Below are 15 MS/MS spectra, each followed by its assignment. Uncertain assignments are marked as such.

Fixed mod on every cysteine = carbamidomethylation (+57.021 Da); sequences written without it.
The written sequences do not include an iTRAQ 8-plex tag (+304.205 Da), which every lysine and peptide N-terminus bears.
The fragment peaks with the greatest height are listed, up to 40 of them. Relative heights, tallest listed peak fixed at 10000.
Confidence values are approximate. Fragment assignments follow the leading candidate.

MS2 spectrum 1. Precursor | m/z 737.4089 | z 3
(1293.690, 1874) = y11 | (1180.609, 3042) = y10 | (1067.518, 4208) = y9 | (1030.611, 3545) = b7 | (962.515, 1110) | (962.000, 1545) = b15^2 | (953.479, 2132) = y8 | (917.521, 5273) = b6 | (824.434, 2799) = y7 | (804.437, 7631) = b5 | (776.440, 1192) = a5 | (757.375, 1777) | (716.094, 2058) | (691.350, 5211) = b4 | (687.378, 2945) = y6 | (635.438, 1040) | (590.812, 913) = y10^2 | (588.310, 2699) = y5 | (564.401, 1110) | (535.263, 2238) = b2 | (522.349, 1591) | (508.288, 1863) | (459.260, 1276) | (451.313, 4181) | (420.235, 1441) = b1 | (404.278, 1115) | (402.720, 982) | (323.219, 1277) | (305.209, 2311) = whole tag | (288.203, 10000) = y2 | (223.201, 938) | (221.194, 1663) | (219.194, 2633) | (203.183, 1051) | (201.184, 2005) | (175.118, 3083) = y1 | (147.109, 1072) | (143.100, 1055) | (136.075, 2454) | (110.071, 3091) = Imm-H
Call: DDVGIILINQ(+0.98)HVANDIR 95%
Observed mass: 2209.205 Da

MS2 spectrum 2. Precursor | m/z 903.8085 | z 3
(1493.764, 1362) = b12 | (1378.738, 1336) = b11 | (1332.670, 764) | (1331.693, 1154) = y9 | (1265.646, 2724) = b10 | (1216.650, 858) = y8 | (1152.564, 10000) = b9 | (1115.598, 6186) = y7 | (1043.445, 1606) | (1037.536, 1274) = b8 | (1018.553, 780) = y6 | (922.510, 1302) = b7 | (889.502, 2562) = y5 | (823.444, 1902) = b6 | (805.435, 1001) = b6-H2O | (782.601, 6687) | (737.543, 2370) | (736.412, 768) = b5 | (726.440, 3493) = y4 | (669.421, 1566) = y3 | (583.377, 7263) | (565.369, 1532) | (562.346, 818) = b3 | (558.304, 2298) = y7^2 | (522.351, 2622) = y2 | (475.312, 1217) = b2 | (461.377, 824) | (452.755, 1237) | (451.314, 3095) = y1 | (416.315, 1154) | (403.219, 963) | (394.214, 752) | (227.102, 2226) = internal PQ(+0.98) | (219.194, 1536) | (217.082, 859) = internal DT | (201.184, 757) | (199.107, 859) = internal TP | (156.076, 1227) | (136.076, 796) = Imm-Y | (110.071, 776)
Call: GLSSSSVDDILDTPQ(+0.98)YGFAK 99%
Observed mass: 2708.404 Da

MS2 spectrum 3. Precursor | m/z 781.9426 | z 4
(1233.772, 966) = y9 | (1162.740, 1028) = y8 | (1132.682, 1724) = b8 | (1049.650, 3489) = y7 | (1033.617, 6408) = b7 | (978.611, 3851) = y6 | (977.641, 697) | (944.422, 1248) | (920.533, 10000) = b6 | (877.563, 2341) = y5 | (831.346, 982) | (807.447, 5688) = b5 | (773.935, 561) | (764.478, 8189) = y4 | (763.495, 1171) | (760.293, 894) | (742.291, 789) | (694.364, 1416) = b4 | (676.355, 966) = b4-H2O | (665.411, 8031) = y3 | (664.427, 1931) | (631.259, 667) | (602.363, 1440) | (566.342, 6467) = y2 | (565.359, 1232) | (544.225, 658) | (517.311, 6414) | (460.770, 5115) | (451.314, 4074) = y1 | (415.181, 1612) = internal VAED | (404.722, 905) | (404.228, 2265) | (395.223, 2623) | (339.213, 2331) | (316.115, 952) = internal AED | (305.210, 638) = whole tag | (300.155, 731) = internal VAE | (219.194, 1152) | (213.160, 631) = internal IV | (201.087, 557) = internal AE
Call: SQSSLLIVAEDVESEALATLVVN(+0.98)K 98%
Observed mass: 3123.741 Da

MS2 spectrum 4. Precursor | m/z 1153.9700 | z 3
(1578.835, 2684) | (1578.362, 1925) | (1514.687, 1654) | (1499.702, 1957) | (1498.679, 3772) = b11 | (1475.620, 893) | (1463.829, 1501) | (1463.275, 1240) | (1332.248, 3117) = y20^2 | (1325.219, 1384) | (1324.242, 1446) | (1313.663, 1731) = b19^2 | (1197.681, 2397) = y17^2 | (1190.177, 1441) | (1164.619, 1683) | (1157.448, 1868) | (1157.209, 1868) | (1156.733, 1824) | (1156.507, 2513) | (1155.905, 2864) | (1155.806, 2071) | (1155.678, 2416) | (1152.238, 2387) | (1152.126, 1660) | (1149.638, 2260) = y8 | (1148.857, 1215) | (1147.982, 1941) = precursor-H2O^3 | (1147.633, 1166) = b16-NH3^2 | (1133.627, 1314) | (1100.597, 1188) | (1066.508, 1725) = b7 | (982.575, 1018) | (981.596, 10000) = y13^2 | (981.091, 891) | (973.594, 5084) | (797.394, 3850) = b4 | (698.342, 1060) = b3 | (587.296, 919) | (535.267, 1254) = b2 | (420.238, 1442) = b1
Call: DDYVPGDIGFDPLGLKP(+15.99)SDAQALK 25%; DDYVPGDIGFDP(+15.99)LGLKPSDAQALK 5%
The doubt is over which residue is modified.
Observed mass: 3458.888 Da

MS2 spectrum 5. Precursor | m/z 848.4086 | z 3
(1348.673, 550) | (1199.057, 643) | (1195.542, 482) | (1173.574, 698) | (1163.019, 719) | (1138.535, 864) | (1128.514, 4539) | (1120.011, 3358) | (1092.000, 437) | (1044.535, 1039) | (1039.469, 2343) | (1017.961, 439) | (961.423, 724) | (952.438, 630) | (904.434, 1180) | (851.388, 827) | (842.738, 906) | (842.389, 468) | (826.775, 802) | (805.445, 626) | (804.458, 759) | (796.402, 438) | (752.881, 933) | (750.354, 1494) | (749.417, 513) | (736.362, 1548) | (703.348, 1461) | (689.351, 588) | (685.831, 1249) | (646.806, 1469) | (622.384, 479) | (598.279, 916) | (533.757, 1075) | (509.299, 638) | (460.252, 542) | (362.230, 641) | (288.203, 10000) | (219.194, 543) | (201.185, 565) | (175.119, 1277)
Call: no reliable match
Observed mass: 2542.204 Da

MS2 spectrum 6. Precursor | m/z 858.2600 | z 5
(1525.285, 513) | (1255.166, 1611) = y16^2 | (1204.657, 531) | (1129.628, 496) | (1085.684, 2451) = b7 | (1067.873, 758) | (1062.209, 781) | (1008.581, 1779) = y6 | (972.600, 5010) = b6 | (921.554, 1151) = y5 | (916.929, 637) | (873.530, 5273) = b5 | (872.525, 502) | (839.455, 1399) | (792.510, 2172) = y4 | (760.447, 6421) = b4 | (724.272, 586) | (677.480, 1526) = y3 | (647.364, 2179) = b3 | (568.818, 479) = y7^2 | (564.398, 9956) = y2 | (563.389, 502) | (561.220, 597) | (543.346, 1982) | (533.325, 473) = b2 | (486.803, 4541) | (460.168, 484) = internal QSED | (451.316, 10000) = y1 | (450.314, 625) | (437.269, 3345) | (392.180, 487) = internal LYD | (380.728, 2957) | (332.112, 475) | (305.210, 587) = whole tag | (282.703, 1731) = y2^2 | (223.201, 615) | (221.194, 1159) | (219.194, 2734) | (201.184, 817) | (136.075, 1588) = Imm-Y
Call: LDNLIVLYDANEVTLDKM(+15.99)AEYTQSEDIIK via the M+2 peak 70%; LDNLIVLYDAN(+0.98)EVTLDKM(+15.99)AEYTQSEDIIK via the M+1 peak 25%
The 1 Da shift has two readings: isotope or deamidation.
Observed mass: 4286.264 Da (M+2 peak)

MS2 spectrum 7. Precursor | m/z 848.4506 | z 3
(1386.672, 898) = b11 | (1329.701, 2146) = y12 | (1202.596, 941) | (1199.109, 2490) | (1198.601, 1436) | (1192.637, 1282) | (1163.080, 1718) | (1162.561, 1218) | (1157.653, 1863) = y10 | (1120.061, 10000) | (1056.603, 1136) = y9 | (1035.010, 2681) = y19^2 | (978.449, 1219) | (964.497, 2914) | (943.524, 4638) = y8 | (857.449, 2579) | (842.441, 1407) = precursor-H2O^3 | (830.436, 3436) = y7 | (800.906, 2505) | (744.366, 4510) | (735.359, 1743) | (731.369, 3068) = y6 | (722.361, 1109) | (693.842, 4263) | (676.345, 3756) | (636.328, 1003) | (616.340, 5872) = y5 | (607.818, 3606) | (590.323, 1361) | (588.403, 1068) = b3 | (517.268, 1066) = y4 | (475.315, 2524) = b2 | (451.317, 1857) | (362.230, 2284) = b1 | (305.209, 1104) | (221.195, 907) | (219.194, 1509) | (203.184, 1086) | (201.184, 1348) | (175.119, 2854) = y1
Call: GILGGEFVDGDTILVDVVNER and a sodium ion in place of a proton (+21.982 Da), position not fixed by the fragments 90%
Observed mass: 2542.330 Da

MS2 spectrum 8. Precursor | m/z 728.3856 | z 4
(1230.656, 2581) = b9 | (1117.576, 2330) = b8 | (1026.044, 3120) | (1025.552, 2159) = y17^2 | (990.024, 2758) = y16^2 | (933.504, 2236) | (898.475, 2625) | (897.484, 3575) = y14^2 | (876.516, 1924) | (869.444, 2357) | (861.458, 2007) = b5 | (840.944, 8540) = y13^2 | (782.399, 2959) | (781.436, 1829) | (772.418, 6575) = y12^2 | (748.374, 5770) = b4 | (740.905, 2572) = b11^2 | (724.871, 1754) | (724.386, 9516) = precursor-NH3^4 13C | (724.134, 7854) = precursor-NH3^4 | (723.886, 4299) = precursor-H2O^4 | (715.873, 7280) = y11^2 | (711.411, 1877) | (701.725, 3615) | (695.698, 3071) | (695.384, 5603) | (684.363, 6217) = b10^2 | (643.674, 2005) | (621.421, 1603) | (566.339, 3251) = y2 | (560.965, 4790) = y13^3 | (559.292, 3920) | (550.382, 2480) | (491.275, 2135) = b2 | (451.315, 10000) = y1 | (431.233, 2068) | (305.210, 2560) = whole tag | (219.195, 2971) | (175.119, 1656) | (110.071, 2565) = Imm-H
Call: ADQEIANALHLGLQGASSIEDK and a sodium ion in place of a proton (+21.982 Da), position not fixed by the fragments 40%
Observed mass: 2909.513 Da

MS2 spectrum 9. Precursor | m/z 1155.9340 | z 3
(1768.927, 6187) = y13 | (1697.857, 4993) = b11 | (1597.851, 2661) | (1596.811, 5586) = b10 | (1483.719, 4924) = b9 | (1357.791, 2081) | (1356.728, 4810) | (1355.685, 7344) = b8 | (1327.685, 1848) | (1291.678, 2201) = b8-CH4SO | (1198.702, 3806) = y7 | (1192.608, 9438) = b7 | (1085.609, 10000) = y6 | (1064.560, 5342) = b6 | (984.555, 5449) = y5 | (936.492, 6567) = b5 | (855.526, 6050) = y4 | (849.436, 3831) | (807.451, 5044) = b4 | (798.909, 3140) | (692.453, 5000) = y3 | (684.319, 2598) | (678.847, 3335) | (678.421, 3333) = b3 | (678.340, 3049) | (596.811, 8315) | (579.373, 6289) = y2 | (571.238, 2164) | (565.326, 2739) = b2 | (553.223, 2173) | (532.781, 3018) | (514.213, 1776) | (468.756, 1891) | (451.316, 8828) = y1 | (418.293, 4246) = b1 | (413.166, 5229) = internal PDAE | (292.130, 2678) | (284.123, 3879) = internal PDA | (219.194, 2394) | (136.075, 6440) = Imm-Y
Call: LM(+15.99)LEEQQYQLTPDAESALTQ(+0.98)YIQK 99%
Observed mass: 3464.780 Da

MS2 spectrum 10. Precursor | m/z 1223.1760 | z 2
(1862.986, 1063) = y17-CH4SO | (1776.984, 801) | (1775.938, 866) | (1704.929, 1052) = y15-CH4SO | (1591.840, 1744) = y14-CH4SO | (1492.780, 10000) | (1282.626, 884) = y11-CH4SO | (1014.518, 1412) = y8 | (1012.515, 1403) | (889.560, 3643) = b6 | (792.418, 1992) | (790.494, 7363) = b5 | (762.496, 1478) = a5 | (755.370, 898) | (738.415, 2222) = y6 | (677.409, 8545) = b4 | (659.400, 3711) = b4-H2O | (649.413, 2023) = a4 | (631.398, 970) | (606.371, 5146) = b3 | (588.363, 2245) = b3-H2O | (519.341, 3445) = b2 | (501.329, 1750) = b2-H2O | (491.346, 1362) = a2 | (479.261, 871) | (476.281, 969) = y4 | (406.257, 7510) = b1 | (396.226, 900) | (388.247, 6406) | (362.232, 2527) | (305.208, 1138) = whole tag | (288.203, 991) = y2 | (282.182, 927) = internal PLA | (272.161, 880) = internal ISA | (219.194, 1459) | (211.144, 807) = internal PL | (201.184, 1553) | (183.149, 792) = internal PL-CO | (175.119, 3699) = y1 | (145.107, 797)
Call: TISALVPLANM(+15.99)FQ(+0.98)YVSTLR 45%; TISALVPLANM(+15.99)FQYVSTLR via the M+1 peak 40%
The 1 Da shift has two readings: isotope or deamidation.
Observed mass: 2444.337 Da

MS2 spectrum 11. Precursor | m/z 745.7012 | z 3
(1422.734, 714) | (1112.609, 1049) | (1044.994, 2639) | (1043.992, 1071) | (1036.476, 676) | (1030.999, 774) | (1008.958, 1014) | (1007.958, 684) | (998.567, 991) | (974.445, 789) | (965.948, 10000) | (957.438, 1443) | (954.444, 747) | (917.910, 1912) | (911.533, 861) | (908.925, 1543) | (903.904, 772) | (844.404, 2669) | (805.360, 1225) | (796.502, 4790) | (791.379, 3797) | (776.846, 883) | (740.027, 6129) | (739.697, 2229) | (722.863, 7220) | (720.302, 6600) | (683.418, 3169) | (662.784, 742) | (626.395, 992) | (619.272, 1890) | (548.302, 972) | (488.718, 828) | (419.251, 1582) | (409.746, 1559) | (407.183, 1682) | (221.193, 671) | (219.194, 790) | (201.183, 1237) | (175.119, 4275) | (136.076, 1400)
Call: no peptide assigned
Observed mass: 2234.082 Da

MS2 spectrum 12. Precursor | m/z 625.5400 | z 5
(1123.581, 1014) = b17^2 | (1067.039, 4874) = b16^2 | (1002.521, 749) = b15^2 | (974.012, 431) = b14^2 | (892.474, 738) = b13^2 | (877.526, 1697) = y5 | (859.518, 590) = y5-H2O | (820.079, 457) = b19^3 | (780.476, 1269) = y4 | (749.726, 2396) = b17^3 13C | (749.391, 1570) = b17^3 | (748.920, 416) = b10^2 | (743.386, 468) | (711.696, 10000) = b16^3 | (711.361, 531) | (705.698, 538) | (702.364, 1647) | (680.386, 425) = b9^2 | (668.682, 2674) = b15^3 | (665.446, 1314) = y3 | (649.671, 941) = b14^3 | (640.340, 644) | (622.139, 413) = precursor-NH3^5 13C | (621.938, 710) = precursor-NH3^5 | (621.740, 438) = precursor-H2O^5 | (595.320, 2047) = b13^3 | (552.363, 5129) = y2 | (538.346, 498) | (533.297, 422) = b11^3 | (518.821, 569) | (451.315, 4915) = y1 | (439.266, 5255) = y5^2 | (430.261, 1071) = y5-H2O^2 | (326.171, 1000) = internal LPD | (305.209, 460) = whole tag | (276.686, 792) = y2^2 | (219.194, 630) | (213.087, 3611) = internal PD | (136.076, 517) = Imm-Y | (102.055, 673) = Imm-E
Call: LRDIVEVTEHTADYGELPDLTK via the M+1 peak 99%
Observed mass: 3122.664 Da (M+1 peak)

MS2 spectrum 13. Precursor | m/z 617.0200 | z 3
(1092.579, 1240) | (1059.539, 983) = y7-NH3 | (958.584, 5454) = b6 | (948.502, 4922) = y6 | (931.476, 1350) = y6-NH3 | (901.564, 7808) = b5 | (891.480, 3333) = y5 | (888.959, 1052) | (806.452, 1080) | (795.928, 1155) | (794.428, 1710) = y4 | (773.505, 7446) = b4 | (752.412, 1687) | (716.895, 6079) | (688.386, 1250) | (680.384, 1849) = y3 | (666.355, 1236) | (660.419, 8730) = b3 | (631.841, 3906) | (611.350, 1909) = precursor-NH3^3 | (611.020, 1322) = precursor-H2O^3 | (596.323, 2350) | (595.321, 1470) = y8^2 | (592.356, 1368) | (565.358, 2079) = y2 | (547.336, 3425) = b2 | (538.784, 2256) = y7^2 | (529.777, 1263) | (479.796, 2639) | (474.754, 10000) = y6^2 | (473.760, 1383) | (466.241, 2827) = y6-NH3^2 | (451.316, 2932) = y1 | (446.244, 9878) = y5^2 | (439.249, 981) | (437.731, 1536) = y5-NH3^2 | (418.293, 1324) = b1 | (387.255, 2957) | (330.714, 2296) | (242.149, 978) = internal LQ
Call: IELLQGPNN(+0.98)NK 95%
Observed mass: 1848.038 Da

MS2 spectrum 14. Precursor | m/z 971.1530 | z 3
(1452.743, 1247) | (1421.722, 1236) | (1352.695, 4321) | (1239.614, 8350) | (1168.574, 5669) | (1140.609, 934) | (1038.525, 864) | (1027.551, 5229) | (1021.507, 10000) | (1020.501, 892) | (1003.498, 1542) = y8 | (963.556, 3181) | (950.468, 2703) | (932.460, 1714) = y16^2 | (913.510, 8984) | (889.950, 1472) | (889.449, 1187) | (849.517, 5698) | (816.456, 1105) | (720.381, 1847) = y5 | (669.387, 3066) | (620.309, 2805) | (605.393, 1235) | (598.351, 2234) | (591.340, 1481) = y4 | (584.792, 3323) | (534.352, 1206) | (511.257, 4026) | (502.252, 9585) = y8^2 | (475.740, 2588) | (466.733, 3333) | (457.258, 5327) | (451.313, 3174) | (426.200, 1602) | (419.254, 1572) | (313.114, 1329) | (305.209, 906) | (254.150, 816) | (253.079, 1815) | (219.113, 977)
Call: ELEELENIGQYDLGPGEERM(+15.99)LR via the M+1 peak 50%
Observed mass: 2910.437 Da (M+1 peak)

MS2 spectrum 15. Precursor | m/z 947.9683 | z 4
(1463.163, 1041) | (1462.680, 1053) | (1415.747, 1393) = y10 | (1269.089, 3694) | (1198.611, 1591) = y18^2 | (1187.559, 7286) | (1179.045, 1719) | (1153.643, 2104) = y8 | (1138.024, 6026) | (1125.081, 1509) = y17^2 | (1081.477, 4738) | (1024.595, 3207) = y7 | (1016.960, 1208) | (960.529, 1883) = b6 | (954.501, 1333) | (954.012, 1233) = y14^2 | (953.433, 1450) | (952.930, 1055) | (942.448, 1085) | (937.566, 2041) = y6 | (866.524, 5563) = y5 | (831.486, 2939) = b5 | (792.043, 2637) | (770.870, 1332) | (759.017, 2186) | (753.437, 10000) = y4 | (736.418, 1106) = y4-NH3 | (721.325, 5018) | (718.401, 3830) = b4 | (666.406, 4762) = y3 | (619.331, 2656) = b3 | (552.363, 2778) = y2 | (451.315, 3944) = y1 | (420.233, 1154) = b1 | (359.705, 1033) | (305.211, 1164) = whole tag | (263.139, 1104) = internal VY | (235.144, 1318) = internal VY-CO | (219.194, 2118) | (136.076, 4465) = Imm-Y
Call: DAQVLEM(+15.99)DGNFDNIQELVYVESALSNTK and a sodium ion in place of a proton (+21.982 Da), position not fixed by the fragments 90%
Observed mass: 3787.844 Da

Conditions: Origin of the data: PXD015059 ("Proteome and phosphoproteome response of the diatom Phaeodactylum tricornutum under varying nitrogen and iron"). Source organism: Phaeodactylum tricornutum. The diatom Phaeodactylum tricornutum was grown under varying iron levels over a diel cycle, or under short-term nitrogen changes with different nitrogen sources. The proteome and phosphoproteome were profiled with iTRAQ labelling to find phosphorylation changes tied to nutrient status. The proteins had been digested by trypsin. Recorded on LTQ Orbitrap Velos.